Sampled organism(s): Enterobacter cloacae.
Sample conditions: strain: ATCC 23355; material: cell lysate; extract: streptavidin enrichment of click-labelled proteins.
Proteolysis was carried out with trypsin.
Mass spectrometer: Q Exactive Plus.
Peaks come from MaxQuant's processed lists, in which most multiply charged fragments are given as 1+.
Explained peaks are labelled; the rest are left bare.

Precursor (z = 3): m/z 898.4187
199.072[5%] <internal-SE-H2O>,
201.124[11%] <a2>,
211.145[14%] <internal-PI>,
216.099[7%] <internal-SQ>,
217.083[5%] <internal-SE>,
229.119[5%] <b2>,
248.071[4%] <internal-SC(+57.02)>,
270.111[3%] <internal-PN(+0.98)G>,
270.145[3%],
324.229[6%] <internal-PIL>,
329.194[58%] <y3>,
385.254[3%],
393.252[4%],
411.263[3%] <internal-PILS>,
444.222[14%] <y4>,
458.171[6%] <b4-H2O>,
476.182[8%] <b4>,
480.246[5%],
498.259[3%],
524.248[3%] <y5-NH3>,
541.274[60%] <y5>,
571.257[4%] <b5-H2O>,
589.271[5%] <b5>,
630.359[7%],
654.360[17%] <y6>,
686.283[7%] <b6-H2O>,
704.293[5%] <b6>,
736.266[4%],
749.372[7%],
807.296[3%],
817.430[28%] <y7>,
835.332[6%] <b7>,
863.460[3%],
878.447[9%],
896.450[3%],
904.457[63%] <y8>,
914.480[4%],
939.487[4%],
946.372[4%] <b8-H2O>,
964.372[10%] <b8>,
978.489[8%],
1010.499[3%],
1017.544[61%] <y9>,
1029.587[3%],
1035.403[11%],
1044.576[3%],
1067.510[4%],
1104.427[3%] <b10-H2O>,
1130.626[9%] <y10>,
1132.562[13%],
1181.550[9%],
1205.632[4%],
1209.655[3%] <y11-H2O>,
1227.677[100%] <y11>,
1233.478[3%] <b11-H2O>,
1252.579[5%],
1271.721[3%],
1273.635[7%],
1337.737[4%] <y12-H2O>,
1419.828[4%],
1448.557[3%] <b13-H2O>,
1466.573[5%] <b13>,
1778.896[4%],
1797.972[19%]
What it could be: {"EVSC(+57.02)IDMEASESQPILSYLPN(+0.98)GPR": "99%"}
Formula: C114H181N29O42S2
Mass error: -0.7 ppm
Bonds covered: 15 of 23
Protein match: Immunity MXAN-0049 protein domain-containing protein (HWQ14_21720, A0A7H8UJQ1)
Position in protein: 110-133
Organism: Enterobacter cloacae
Order taken from the database: E1-V2, S3-C4, A9-Q13, G22-R24